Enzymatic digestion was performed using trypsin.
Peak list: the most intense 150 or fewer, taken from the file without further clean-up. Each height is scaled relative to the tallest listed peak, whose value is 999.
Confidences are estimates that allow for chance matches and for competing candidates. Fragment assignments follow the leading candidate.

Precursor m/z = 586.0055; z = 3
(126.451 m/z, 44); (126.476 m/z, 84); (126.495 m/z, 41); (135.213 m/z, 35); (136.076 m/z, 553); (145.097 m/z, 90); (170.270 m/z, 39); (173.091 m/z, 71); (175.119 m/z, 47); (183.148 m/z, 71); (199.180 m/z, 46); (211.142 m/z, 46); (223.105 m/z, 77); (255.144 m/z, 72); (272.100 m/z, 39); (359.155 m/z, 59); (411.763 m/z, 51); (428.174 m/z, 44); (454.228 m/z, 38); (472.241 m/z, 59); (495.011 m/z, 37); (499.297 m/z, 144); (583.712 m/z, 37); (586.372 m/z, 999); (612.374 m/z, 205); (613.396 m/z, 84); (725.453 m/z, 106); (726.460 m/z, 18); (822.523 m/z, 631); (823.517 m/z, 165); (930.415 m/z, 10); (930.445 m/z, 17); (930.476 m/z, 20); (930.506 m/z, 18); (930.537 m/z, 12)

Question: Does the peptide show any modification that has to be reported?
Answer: The answer is no.

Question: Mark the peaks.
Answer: 822.523 (y7); 136.076 (immonium Y); 612.374 (y5); 499.297 (y4); 145.097 (a2); 255.144 (y2-NH3); 183.148 (PL-CO internal); 173.091 (b2); 472.241 (b5); 359.155 (b4); 411.763 (y7++); 175.119 (y1); 211.142 (PL internal); 454.228 (b5-H2O)

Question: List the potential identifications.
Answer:
1) TAADILVSYPLLNLPR: 99%

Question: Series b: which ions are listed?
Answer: b2, b4 and b5.

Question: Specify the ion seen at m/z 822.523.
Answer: You are looking at y7 at m/z 822.523, which corresponds to the last 7 residues (PLLNLPR), charge 1+.